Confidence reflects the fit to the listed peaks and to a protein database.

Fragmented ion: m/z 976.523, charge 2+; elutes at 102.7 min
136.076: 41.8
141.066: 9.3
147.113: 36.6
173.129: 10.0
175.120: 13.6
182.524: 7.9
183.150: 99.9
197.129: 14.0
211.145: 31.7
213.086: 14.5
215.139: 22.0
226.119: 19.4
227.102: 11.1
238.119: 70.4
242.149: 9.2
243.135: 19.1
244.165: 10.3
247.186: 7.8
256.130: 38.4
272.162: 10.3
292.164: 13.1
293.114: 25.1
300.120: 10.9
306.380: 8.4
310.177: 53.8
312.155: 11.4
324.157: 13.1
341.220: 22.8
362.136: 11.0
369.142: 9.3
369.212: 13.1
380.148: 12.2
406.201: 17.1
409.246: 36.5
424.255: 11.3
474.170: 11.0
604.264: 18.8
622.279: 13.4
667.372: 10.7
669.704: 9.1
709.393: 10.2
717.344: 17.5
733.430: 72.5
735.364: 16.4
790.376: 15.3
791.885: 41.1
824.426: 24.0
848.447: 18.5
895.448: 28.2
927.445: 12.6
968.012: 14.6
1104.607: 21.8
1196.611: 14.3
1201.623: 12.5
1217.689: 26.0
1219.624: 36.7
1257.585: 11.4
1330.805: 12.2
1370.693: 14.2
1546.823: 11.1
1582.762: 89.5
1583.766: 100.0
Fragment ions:
| m/z | ion |
|---|---|
| 147.113 | y1 +K |
| 310.177 | y2 +Y |
| 409.246 | y3 +V |
| 733.430 | y6 +PQV |
| 1217.689 | y10 |
| 709.393 | y12++ +SI |
| 1546.823 | y13 +E |
| 243.135 | b2 +EL |
| 406.201 | b3 +Y |
| 622.279 | b5 +ES |
| 735.364 | b6 +I |
| 848.447 | b7 +L |
| 1104.607 | b9 +QK |
| 1219.624 | b10 +D |
| 292.164 | y2-H2O |
| 604.264 | b5-H2O |
| 717.344 | b6-H2O |
| 1201.623 | b10-H2O |
| 215.139 | a2 |
| 968.012 | p-NH3++ |
| 362.136 | internal YES-H2O |
| 380.148 | internal YES |
| 424.255 | internal PQVV |
| 136.076 | imm Y |
Assignment: ELYESILQKDPQVVYK [99%]
Modified residues: none; Share of listed intensity explained: 39%; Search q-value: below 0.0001; Protein: Phosphatidate cytidylyltransferase, mitochondrial (Tamm41, Q3TUH1); Location: 214-229
Further peaks fit a co-eluting peptide: GTPIPDSSSTLASGEFTGVK (2+, m/z 975.99): b3 256.130, b4 369.212, y14 1370.693, y16 1582.762

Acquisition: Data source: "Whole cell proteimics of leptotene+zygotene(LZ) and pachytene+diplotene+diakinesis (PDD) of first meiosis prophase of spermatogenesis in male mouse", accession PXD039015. Taxonomy: Mus musculus. The protein sample was treated with trypsin for digestion. Peptides were fragmented with HCD and the spectra were recorded on Q Exactive Plus.